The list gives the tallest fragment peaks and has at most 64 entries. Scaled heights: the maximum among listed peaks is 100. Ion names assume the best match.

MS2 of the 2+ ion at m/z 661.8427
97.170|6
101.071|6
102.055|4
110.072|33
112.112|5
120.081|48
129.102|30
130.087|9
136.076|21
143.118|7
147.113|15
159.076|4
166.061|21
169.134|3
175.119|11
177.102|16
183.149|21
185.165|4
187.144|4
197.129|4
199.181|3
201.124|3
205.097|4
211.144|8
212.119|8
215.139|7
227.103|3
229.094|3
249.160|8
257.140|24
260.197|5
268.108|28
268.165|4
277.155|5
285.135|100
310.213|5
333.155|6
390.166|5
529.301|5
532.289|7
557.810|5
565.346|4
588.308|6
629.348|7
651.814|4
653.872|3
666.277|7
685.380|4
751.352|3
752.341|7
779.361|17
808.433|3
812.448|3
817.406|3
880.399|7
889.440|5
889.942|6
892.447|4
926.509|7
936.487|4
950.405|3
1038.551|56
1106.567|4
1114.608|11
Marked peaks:
mz,ion
147.113,y1
260.197,y2
812.448,y6
1038.551,y8
588.308,y9++
285.135,b2
950.405,b7
129.102,y1-H2O
130.087,y1-NH3
257.140,a2
227.103,int. PE
390.166,int. PEY
666.277,int. PEYFE
779.361,int. PEYFEL
102.055,imm E
110.072,imm H
120.081,imm F
136.076,imm Y
Proposed sequence: FHPEYFELIK - 99%
Modifications: none
Elemental formula: C66H91N13O16
Precursor error: +0.1 ppm
Explained intensity: 56%
Cleavages seen: 6 of 9
Neutral mass: 1321.671 Da
Order not fixed by the main ion series: P3-E4, Y5-E7

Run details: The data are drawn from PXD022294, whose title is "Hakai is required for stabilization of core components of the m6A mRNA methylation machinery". The origin of the sample is Drosophila melanogaster. Recorded for this sample: strain: S2R+; material: cells; genotype: control knockdown (lacZ dsRNA). Enzyme: trypsin. MS2 spectra: HCD, acquired on Q Exactive Plus.